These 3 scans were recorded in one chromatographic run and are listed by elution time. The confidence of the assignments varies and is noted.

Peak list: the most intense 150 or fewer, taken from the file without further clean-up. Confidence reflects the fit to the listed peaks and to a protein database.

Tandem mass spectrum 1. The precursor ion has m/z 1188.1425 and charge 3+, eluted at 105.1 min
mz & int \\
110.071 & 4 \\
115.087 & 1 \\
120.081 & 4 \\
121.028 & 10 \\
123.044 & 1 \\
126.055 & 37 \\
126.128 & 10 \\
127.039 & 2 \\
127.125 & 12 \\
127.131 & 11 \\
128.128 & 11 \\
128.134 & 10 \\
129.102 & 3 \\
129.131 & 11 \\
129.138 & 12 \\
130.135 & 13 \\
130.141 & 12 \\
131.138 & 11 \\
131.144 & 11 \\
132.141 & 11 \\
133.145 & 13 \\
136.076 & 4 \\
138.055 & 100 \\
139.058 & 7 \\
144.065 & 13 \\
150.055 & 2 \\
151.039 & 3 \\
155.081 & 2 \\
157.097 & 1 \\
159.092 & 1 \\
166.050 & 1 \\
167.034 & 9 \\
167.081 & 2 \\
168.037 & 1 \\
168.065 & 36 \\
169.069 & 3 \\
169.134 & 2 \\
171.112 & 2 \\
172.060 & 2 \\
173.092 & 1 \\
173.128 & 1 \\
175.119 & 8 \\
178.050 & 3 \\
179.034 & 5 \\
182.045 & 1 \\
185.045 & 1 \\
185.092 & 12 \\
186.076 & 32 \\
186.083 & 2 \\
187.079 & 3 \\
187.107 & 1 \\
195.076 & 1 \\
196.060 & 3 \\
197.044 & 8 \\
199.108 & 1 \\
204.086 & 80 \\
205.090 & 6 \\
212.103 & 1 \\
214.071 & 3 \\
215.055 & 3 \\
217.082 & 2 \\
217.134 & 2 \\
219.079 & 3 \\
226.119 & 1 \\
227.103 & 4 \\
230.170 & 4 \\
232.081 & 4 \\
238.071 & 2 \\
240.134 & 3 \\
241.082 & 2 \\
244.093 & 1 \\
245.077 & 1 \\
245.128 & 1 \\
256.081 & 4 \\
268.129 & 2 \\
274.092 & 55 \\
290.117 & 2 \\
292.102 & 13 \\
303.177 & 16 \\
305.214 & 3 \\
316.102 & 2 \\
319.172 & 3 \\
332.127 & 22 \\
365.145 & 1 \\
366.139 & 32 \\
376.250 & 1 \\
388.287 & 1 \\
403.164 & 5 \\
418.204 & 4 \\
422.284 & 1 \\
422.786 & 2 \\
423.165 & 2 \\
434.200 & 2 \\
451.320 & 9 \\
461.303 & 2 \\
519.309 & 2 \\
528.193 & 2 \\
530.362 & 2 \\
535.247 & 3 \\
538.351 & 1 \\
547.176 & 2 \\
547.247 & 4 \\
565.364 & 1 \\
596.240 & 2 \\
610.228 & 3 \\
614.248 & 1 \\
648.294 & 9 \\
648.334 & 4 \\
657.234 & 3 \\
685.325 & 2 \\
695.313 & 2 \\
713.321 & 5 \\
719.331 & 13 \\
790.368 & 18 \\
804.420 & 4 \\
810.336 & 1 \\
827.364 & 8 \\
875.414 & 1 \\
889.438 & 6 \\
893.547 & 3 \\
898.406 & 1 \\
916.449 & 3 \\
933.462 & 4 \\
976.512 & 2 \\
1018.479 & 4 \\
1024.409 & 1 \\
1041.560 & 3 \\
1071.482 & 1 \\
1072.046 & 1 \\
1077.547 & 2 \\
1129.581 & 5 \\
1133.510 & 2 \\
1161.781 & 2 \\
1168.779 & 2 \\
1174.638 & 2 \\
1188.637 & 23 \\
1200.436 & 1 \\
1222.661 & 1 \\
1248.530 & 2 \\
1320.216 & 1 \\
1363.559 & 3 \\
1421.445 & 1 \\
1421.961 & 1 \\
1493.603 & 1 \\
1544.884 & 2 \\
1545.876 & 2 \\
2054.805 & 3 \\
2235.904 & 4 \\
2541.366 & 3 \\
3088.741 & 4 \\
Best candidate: [Acetyl]-AAM[Oxidation]APGGGGSGSGVNPFLSDS[Phospho]DEDDDEVAATEDQR
Confidence: possible
Competing matches: [Acetyl]-AAM[Oxidation]APGGGGSGSGVNPFLS[Phospho]DSDEDDDEVAATEDQR [unlikely]; [Acetyl]-AAM[Oxidation]APGGGGS[Phospho]GSGVNPFLSDSDEDDDEVAATEDQR [unlikely]; [Acetyl]-AAM[Oxidation]APGGGGSGS[Phospho]GVNPFLSDSDEDDDEVAATEDQR [unlikely]
Same sequence; the site is what is uncertain.
Protein match: RAB11-binding protein RELCH (Relch, A0A8I5ZRA1)
Protein positions: 2-36
Fragment matches (first sequence): 175.119 -> y(1), 303.177 -> y(2), 418.204 -> y(3), 547.247 -> y(4), 648.294 -> y(5), 719.331 -> y(6), 790.368 -> y(7), 889.438 -> y(8), 1018.479 -> y(9), 1133.510 -> y(10), 1248.530 -> y(11), 1363.559 -> y(12), 185.092 -> b(2), 332.127 -> b(3), 403.164 -> b(4), 2235.904 -> y(20)-H3PO4, 167.081 -> b(2)-H2O, 268.129 -> b(3)-CH4SO, 157.097 -> a(2), 120.081 -> imm F, 126.128 -> tag reporter, 127.125 -> tag reporter, 127.131 -> tag reporter, 128.128 -> tag reporter, 128.134 -> tag reporter, 129.131 -> tag reporter, 129.138 -> tag reporter, 130.135 -> tag reporter, 130.141 -> tag reporter, 131.138 -> tag reporter, 131.144 -> tag reporter, 132.141 -> tag reporter, 133.145 -> tag reporter

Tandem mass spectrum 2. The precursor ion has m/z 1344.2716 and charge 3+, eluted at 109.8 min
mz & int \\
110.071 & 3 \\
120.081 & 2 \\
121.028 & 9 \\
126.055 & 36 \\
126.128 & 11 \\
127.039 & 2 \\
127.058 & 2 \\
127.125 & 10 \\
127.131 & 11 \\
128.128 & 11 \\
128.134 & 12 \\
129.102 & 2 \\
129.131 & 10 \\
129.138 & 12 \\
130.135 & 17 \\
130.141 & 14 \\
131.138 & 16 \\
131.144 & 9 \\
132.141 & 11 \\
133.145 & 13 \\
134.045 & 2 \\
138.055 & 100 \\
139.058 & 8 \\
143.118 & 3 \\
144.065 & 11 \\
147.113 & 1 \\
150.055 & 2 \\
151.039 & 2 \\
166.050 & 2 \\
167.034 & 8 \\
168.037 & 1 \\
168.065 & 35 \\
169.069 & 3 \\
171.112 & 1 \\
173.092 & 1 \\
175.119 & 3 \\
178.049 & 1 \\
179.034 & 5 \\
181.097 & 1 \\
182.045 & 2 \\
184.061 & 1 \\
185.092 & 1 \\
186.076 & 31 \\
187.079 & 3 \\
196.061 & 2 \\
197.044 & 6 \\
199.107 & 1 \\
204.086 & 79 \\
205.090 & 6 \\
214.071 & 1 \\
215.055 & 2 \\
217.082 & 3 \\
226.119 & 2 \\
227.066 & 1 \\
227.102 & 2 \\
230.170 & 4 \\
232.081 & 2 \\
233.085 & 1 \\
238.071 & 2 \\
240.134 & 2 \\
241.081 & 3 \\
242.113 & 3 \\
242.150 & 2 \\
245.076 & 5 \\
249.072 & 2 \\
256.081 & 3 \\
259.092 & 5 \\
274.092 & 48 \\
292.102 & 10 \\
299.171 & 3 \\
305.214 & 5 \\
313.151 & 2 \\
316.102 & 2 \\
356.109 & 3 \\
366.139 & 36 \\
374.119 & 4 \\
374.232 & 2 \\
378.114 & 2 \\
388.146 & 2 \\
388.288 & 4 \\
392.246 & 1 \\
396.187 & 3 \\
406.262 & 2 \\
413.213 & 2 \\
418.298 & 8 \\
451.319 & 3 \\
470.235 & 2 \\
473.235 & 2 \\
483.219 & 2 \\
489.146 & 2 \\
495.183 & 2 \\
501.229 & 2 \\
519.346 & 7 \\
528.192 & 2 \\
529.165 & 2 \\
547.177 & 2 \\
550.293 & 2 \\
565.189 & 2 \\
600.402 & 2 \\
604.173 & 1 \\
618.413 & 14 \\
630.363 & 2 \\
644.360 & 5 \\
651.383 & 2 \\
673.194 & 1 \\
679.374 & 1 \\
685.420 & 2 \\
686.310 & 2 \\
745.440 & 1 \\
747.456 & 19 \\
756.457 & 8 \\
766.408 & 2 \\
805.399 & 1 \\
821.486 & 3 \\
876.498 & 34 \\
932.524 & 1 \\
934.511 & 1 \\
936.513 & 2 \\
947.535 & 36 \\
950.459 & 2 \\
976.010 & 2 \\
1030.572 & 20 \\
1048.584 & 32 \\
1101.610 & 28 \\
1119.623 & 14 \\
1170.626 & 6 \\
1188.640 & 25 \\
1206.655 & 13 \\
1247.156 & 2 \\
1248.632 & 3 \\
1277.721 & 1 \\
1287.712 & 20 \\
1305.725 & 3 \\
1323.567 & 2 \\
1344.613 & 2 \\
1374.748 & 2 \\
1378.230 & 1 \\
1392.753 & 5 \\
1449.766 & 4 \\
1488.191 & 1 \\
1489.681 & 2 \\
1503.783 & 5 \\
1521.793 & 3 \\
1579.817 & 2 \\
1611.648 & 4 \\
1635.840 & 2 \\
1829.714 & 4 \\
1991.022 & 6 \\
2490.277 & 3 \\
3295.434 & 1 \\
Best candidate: [TMTpro]-LTVEEATASVSEGGGLQGISMK[TMTpro]DS[Phospho]DEEDEEDD
Confidence: probable
Competing matches: [TMTpro]-LTVEEATASVSEGGGLQGIS[Phospho]MK[TMTpro]DSDEEDEEDD [unlikely]
Same sequence; the site is what is uncertain.
Protein match: Calcium dependent secretion activator (Cadps, A0A8I6B2G7)
Protein positions: 1343-1374
Fragment matches (first sequence): 249.072 -> y(2), 378.114 -> y(3), 418.298 -> b(1), 519.346 -> b(2), 618.413 -> b(3), 747.456 -> b(4), 876.498 -> b(5), 947.535 -> b(6), 1048.584 -> b(7), 1119.623 -> b(8), 1206.655 -> b(9), 1305.725 -> b(10), 1392.753 -> b(11), 1521.793 -> b(12), 1635.840 -> b(14), 1991.022 -> b(18), 489.146 -> y(4)-H2O, 604.173 -> y(5)-H2O, 1611.648 -> y(11)-H3PO4, 1829.714 -> y(13)-H3PO4, 600.402 -> b(3)-H2O, 1030.572 -> b(7)-H2O, 1101.610 -> b(8)-H2O, 1188.640 -> b(9)-H2O, 1287.712 -> b(10)-H2O, 1374.748 -> b(11)-H2O, 1503.783 -> b(12)-H2O, 1277.721 -> a(10), 299.171 -> int(GLQ), 356.109 -> int(DEE-H2O), 374.119 -> int(DEE), 651.383 -> int(SMK[TMTpro]), 679.374 -> int(MK[TMTpro]D), 766.408 -> int(SMK[TMTpro]D), 305.214 -> cleaved tag, 126.128 -> tag reporter, 127.125 -> tag reporter, 127.131 -> tag reporter, 128.128 -> tag reporter, 128.134 -> tag reporter, 129.131 -> tag reporter, 129.138 -> tag reporter, 130.135 -> tag reporter, 130.141 -> tag reporter, 131.138 -> tag reporter, 131.144 -> tag reporter, 132.141 -> tag reporter, 133.145 -> tag reporter

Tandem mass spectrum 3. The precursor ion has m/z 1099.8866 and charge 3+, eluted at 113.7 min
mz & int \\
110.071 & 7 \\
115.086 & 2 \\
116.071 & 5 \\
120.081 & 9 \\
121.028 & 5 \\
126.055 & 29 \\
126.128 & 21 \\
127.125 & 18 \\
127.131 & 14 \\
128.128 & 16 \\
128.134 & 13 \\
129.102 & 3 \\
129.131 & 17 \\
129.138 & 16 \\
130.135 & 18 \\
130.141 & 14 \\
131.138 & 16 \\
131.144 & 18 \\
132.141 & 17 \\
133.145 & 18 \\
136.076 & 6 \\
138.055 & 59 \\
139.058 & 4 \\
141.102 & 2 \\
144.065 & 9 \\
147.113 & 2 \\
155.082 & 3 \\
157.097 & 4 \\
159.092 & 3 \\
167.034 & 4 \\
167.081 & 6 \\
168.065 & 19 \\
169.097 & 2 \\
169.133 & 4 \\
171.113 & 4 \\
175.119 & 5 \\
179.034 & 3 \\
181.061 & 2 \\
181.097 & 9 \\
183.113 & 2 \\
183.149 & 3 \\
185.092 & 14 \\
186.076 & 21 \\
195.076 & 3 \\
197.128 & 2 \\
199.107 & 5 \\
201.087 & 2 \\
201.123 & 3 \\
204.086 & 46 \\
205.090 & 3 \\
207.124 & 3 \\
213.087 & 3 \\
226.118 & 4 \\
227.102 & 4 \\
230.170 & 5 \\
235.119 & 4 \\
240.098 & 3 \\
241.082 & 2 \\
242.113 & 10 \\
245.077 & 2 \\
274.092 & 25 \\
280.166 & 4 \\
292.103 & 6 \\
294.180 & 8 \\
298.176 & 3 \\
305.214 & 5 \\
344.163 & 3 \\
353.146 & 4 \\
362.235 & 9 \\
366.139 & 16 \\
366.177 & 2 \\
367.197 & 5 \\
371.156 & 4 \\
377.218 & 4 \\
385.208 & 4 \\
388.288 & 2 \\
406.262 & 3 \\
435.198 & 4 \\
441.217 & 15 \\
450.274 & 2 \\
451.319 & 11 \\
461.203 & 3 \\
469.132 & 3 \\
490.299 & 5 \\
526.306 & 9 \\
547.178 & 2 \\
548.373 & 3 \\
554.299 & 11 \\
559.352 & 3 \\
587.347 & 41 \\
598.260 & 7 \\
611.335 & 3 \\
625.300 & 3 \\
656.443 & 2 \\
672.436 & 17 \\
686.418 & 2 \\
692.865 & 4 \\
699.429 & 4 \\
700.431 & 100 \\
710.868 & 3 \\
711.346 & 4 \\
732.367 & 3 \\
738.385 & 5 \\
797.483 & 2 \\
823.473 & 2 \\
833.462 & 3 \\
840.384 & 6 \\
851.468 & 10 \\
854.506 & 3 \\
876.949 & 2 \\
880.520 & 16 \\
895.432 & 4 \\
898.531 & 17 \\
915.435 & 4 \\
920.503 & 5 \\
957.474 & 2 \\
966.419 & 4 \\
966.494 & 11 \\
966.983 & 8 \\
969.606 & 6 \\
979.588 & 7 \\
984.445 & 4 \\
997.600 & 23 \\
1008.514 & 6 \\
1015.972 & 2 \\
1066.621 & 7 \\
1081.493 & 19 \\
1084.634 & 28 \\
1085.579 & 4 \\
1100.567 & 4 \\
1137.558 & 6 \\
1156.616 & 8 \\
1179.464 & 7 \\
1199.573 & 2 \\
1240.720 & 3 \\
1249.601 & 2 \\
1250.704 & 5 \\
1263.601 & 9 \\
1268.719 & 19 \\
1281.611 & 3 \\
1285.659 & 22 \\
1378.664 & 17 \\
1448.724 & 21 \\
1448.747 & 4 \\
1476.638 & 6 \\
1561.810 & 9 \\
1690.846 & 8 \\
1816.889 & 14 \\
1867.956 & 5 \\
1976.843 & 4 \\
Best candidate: [TMTpro]-GPQLPTVSPSPPVM[Oxidation]IPTVPHAEYIEGS[Phospho]P
Confidence: confident
Protein match: Microtubule-associated protein 6 (Map6, Q63560)
Protein positions: 925-952
Fragment matches: 116.071 -> y(1), 469.132 -> y(4), 1179.464 -> y(10), 1476.638 -> y(13), 362.235 -> b(1), 587.347 -> b(3), 700.431 -> b(4), 797.483 -> b(5), 898.531 -> b(6), 997.600 -> b(7), 1084.634 -> b(8), 1268.719 -> b(10), 185.092 -> y(2)-H3PO4, 242.113 -> y(3)-H3PO4, 371.156 -> y(4)-H3PO4, 984.445 -> y(9)-H3PO4, 1081.493 -> y(10)-H3PO4, 1281.611 -> y(12)-H3PO4, 1378.664 -> y(13)-H3PO4, 880.520 -> b(6)-H2O, 979.588 -> b(7)-H2O, 1066.621 -> b(8)-H2O, 1250.704 -> b(10)-H2O, 559.352 -> a(3), 672.436 -> a(4), 969.606 -> a(7), 1240.720 -> a(10), 280.166 -> int(PTV-H2O), 294.180 -> int(PPV), 298.176 -> int(PTV), 344.163 -> int(PVM[Oxidation]), 385.208 -> int(PTVS), 435.198 -> int(PHAE), 441.217 -> int(PPVM[Oxidation]), 554.299 -> int(PPVM[Oxidation]I), 598.260 -> int(PHAEY), 625.300 -> int(PSPPVM[Oxidation]), 711.346 -> int(PHAEYI), 110.071 -> imm H, 136.076 -> imm Y, 305.214 -> cleaved tag, 126.128 -> tag reporter, 127.125 -> tag reporter, 127.131 -> tag reporter, 128.128 -> tag reporter, 128.134 -> tag reporter, 129.131 -> tag reporter, 129.138 -> tag reporter, 130.135 -> tag reporter, 130.141 -> tag reporter, 131.138 -> tag reporter, 131.144 -> tag reporter, 132.141 -> tag reporter, 133.145 -> tag reporter

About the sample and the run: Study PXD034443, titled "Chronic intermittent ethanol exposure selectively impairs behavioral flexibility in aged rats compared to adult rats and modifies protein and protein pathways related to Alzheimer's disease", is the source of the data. Taxonomy: Rattus norvegicus. Experimental condition: material: hippocampus; time: young adult (8 weeks old at start); extract: phosphopeptide enrichment; tmt mix: ethanol gavage and water gavage rats; fraction: 3. The digesting enzyme was trypsin. The instrument was Q Exactive HF.